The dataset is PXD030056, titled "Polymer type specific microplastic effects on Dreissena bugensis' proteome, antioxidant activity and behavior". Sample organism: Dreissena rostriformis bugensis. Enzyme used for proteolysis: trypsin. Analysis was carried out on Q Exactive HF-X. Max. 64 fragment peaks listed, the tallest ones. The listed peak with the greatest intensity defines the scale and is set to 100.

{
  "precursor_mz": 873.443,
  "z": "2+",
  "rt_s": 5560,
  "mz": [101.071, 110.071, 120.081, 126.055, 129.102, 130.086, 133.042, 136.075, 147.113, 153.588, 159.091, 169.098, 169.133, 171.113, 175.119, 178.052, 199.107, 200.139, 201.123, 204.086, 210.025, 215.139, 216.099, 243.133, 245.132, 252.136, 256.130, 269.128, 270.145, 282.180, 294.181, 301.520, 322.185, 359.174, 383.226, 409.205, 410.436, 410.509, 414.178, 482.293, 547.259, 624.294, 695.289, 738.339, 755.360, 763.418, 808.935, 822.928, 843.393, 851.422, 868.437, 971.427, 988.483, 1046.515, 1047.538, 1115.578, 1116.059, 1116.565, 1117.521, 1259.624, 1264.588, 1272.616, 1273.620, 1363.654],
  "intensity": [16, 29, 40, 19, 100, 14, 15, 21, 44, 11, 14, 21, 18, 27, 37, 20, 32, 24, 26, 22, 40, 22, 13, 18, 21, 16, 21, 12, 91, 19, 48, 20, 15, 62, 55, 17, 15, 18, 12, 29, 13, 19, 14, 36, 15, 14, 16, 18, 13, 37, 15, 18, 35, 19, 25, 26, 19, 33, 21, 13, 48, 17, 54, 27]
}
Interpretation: TPALVFEHINNTDFK (secure, 99%)
Chemical formula: C80H120N20O24; Share of listed intensity explained: 51%; Backbone bonds with an ion: 13 of 14; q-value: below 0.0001; Stretches of unproven order: N11-T12
Peak assignments: 110.071 (Imm-H), 120.081 (Imm-F), 129.102 (y1-H2O), 130.086 (y1-NH3), 147.113 (y1), 169.098 (internal-PA), 171.113 (a2), 199.107 (b2), 216.099 (internal-NT), 252.136 (b3-H2O), 270.145 (b3), 282.180 (internal-PAL), 294.181 (y2), 383.226 (b4), 409.205 (y3), 414.178 (internal-FEH), 482.293 (b5), 624.294 (y5), 738.339 (y6), 822.928 (y14^2), 851.422 (y7), 988.483 (y8), 1117.521 (y9), 1264.588 (y10), 1363.654 (y11)